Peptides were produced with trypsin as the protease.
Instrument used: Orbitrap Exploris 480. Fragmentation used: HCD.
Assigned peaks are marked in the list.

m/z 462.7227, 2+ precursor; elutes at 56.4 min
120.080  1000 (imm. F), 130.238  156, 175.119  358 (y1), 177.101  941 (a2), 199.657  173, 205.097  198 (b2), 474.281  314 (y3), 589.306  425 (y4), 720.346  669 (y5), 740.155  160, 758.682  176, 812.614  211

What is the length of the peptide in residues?
Length: 7 residues.

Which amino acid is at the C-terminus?
Arginine, R.

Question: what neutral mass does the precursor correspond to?
In daltons, 923.431, from (m/z − 1.00728) × 2.

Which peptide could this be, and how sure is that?
GFMDWLR (0.99)

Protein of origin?
Cytochrome-b5 reductase (CELE_Y52B11A.3, A0A7R9SUJ3), residues 36 to 42.